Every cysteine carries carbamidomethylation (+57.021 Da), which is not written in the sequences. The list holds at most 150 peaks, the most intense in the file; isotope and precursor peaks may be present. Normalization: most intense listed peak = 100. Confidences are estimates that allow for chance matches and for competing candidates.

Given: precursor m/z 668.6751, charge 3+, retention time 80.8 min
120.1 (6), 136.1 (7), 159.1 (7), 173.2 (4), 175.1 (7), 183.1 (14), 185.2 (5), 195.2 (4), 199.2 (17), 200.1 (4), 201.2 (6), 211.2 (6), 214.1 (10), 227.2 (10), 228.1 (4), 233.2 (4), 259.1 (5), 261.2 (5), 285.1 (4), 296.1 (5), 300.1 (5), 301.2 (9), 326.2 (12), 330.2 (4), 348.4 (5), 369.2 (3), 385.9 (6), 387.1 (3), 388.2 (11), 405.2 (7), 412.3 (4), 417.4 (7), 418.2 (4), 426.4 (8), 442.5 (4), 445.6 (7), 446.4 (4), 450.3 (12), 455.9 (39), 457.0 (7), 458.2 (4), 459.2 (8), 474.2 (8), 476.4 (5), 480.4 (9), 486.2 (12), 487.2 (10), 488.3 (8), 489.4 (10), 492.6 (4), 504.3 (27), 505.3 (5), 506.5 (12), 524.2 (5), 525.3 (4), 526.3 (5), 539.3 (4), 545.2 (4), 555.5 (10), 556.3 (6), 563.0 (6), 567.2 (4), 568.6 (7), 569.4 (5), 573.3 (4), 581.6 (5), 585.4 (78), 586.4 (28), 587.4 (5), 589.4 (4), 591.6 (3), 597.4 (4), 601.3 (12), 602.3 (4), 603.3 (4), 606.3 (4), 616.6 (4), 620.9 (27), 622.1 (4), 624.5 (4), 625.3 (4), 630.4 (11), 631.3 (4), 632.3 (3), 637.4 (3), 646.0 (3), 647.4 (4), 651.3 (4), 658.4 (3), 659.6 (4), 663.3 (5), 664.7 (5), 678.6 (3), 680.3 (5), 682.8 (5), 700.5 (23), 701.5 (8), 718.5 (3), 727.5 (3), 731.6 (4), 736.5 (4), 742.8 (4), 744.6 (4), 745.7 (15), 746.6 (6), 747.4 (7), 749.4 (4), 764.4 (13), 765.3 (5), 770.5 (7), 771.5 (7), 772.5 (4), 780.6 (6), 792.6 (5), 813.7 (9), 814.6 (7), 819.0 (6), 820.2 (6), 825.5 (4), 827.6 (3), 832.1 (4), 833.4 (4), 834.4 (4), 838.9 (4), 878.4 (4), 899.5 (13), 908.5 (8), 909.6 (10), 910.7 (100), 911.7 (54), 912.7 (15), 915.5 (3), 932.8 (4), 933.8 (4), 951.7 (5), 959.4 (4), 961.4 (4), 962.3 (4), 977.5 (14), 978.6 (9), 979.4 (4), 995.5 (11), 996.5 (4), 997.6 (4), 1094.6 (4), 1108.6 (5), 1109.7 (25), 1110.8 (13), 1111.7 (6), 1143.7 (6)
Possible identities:
  QM(ox)EVPYSGSVPLDPSLLR | very strong, 99%
PTMs: oxidation on M2 | Monoisotopic mass: 2003.0034 Da | Intensity explained: 42% | Cleavages seen: 12 of 17 | Protein match: Cytosolic Fe-S cluster assembly factor NUBP1 homolog (TGME49_280730, A0A125YQ56) | Protein positions: 353-370 | Protein's organism: Toxoplasma gondii | Precursor neutral mass: 2003.003 Da
Peak annotations: 175.1 y1+; 585.4 y5+; 700.5 y6+; 813.7 y7+; 910.7 y8+; 455.9 y8++; 620.9 y12++; 405.2 b3+; 504.3 b4+; 601.3 b5+; 301.2 b5++; 764.4 b6+; 426.4 b7++; 908.5 b8+; 995.5 b9+; 1094.6 b10+; 388.2 b3-NH3+; 486.2 b4-H2O+; 833.4 b7-H2O+; 489.4 b9-H2O++; 136.1 imm Y; 586.4 y5+ 13C; 602.3 b5+ 13C; 701.5 y6+ 13C; 765.3 b6+ 13C; 911.7 y8+ 13C; 996.5 b9+ 13C

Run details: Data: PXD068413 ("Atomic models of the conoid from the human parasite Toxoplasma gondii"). This one is from Toxoplasma gondii. Proteins were digested with trypsin. Spectrometer: Orbitrap Eclipse. MS2 resolution: low (0.5 m/z tolerance).